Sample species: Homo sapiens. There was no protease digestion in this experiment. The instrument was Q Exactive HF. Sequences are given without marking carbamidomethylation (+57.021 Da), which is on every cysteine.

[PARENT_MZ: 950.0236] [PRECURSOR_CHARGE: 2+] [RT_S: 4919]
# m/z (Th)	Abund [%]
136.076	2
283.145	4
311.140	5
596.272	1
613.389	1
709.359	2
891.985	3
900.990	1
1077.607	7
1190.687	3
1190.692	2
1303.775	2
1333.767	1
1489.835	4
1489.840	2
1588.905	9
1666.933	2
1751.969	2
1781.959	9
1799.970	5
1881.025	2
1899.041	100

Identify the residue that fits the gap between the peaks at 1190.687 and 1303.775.
That is a gap of 113.088, so it matches leucine or isoleucine (L/I) (residue mass 113.084).

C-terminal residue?
That is valine (V).

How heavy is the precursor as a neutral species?
Computed: 1898.033 Da. Method: (m/z − 1.00728) × 2.

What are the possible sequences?
1. FYVGEIIGKRGIIGYDV, almost certain, 99%

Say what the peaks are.
1077.607 y10, 1190.687 y11, 1303.775 y12, 1489.835 y14, 1588.905 y15, 1751.969 y16, 311.140 b2, 596.272 b5, 709.359 b6, 1333.767 b12, 1666.933 b15, 1781.959 b16, 283.145 a2, 1899.041 parent, 136.076 immonium Y

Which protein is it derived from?
ATP synthase F(0) complex subunit g, mitochondrial (ATP5MG, O75964), residues 87 to 103.